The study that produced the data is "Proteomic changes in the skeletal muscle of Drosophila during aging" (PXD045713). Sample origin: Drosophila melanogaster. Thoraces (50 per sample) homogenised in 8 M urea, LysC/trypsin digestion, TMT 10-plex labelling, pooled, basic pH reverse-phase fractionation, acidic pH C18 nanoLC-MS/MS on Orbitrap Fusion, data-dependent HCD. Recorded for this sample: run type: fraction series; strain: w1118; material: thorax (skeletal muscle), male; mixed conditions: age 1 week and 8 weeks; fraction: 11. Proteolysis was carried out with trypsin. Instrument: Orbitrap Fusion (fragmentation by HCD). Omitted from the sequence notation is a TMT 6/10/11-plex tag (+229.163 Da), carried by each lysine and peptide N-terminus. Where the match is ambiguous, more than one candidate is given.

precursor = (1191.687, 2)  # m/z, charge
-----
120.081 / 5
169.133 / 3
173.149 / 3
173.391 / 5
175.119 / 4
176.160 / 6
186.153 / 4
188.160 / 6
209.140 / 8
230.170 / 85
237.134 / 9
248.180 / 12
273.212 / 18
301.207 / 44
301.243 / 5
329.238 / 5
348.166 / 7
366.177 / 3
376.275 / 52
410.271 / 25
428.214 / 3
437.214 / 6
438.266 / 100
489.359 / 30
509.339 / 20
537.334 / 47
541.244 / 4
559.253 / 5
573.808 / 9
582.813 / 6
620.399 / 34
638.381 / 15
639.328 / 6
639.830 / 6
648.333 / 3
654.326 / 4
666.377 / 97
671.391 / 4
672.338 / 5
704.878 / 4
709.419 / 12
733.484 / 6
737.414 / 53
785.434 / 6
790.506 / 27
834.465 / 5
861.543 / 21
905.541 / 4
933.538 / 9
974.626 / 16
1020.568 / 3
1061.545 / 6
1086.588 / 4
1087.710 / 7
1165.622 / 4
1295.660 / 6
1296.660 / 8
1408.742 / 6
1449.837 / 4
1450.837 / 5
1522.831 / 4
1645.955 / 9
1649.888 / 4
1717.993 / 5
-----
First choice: AHVEAPVSGSMILAGIMLK (0.99)
Modified residues: only the fixed ones
Theoretical neutral mass: 2381.3580 Da
Intensity explained: 89%
Backbone bonds with an ion: 17 of 18
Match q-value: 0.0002
Peak labels:
438.266,b2
666.377,b4
230.170,whole tag
737.414,b5
376.275,y1
537.334,b3
301.207,b1
620.399,y3
489.359,y2
790.506,y5
410.271,a2
861.543,y6
509.339,a3
273.212,a1
974.626,y7
638.381,a4
709.419,a5
933.538,b7
573.808,b10-H2O²⁺
1645.955,y14
237.134,int(HV)
1296.660,b11 iso1
209.140,int(HV-CO)
348.166,int(HVE-H2O)
1087.710,y8
733.484,y4
1295.660,b11
639.830,b11-H2O²⁺ iso1
639.328,b11-H2O²⁺
582.813,b10²⁺
1408.742,b12
437.214,int(HVEA)
559.253,int(PVSGSM)
834.465,b6
1450.837,y12 iso1
1449.837,y12
704.878,b12²⁺
905.541,a7
1649.888,b15
1020.568,b8
366.177,int(HVE)
428.214,int(PVSGS)
648.333,b11²⁺